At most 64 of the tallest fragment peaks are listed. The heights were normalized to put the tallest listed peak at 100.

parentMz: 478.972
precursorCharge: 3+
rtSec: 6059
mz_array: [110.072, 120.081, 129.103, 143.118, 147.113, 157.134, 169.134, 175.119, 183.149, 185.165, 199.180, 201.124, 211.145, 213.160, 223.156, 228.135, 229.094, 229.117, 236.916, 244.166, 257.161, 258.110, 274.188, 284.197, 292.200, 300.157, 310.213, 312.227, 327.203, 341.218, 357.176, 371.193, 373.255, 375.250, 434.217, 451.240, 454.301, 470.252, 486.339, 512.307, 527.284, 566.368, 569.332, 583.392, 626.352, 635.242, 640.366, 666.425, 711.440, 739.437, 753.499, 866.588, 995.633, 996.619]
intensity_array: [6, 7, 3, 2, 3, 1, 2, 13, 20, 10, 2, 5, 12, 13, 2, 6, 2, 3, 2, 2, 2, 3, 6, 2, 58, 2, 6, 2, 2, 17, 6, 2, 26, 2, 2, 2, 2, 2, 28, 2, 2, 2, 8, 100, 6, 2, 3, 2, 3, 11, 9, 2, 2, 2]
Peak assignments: 583.39 is y5, 292.20 is y5^2, 486.34 is y4, 373.26 is y3, 183.15 is int LP-CO, 213.16 is b2, 175.12 is y1, 211.15 is int LP, 739.44 is b7, 185.17 is a2, 753.50 is y7, 569.33 is b5, 274.19 is y2, 357.18 is int VQE, 310.21 is int PLV, 228.14 is int VQ, 711.44 is a7, 258.11 is int QE, 371.19 is int QEL, 995.63 is y9, 566.37 is y5-NH3, 866.59 is y8, 312.23 is b3, 300.16 is int ELG, 257.16 is y2-NH3, 284.20 is int LGL, 327.20 is int VVQ
Candidate peptides:
1. IVVQELGLPLVVR (confidence 99%)
PTMs: none
Chemical formula: C67H119N17O17
Theoretical neutral mass: 1433.8970 Da
Explained intensity: 81%
Bonds covered: 11 of 12
From protein: Carbamoyl phosphate synthase large chain (carB, A0A3G8M6W3)
Observed mass: 1433.894 Da
Order not shown by the fragments: I1-V2

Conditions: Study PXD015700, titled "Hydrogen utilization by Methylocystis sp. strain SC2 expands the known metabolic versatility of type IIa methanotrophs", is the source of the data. Derived from Methylocystis hydrogenophila. Sample details: strain: SC2; material: cells. Cleavage enzyme: trypsin. Run on Q Exactive.